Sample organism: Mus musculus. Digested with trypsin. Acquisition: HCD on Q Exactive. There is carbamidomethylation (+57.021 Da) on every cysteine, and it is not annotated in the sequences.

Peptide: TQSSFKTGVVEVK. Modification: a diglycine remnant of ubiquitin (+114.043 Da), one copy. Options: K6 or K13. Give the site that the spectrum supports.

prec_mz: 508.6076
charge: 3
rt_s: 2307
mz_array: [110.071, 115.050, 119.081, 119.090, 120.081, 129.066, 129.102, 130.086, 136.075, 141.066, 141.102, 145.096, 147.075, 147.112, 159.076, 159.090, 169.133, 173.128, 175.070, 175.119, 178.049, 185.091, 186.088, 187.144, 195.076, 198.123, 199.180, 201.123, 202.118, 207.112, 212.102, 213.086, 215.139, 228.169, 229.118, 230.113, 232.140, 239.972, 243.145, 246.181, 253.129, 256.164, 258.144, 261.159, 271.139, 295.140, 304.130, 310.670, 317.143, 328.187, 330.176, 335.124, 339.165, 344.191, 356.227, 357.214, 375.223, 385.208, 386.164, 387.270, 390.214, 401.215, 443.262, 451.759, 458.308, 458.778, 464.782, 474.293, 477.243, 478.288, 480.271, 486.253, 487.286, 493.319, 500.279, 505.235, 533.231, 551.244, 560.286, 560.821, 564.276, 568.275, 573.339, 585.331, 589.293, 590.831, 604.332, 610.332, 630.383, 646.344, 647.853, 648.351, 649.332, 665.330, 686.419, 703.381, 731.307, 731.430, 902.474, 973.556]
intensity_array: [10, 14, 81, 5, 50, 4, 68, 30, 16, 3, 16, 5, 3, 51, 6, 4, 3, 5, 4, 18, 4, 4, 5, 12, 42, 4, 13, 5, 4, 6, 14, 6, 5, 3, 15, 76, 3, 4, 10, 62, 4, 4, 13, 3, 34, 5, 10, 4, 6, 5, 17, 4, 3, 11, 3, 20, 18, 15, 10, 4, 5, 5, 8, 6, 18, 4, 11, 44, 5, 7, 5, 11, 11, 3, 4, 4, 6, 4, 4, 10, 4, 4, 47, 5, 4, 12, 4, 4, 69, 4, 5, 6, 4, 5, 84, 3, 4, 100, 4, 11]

Take y(2)+ at 246.181, y(6)+ at 630.383 and y(7)+ at 731.430: this evidence fits K6 and not K13. Result: site K6, TQSSFK(gg)TGVVEVK.

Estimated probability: 0.99
What each peak is: imm F = 120.081 | y(1)-H2O+ = 129.102 | y(1)-NH3+ = 130.086 | int(TG-H2O) = 141.066 | int(SS-CO) = 147.075 | y(1)+ = 147.112 | int(TG) = 159.076 | int(SS) = 175.070 | int(VE-CO) = 201.123 | a(2)+ = 202.118 | b(2)-H2O+ = 212.102 | b(2)-NH3+ = 213.086 | y(2)-H2O+ = 228.169 | int(VE) = 229.118 | b(2)+ = 230.113 | y(2)+ = 246.181 | int(GVV) = 256.164 | int(TGV) = 258.144 | b(3)+ = 317.143 | int(VVE) = 328.187 | int(K(gg)T) = 344.191 | y(3)-H2O+ = 357.214 | y(3)+ = 375.223 | int(GVVE) = 385.208 | b(4)-H2O+ = 386.164 | int(FK(gg)) = 390.214 | int(K(gg)TG) = 401.215 | y(4)+ = 474.293 | int(SFK(gg)) = 477.243 | y(8)++ = 487.286 | int(K(gg)TGV) = 500.279 | b(5)-H2O+ = 533.231 | b(5)+ = 551.244 | y(9)++ = 560.821 | int(SSFK(gg)) = 564.276 | y(10)++ = 604.332 | y(6)+ = 630.383 | y(11)++ = 647.853 | y(11)++ isotope = 648.351 | y(7)+ = 731.430